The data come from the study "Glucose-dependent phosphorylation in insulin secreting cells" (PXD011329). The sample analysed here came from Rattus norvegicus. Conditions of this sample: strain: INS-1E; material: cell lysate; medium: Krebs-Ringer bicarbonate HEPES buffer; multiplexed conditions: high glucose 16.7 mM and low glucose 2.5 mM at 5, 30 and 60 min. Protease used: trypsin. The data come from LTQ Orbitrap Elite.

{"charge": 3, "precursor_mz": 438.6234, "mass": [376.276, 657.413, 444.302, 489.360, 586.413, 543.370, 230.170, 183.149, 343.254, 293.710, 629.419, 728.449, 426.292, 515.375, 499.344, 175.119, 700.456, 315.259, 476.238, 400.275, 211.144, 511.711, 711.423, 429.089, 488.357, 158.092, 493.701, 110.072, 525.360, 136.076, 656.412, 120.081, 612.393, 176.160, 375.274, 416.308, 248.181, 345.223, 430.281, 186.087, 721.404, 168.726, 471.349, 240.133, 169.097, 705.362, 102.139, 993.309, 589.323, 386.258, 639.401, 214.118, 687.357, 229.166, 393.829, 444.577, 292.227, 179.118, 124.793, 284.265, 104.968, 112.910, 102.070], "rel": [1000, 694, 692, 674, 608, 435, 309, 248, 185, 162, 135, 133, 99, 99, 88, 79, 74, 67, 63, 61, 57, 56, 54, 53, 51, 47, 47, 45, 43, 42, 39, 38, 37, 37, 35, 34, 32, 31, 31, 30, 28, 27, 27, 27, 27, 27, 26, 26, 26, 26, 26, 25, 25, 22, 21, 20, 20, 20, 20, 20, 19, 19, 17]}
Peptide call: (+229.16)-LTVNAPIK(+229.16)
Confidence: 0.99
Other contenders: n/a
Modified residues: a TMT 6/10/11-plex tag on the N-terminus and a TMT 6/10/11-plex tag on K8
Chemical formula: C55[13C]8H110N12[15N]2O15
Monoisotopic mass: 1312.8484 Da
Error: -0.0 ppm
Cleavages seen: 7 of 7
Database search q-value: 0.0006
Source protein: A-kinase anchor protein SPHKAP (Sphkap, P0C6C0)
Species: Rattus norvegicus
Observed mass: 1312.848 Da
Explained peaks:
y1: 376.276
b4: 657.413
b2: 444.302
y2: 489.360
y3: 586.413
b3: 543.370
cleaved tag: 230.170
internal PI-CO: 183.149
b1: 343.254
y3(2+): 293.710
a4: 629.419
b5: 728.449
b2-H2O: 426.292
a3: 515.375
a5: 700.456
a1: 315.259
internal PI: 211.144
b5-NH3: 711.423
internal NA-CO: 158.092
b3-H2O: 525.360
a2: 416.308
internal NA: 186.087
y2-H2O: 471.349
internal AP: 169.097
b4-H2O: 639.401
internal VN: 214.118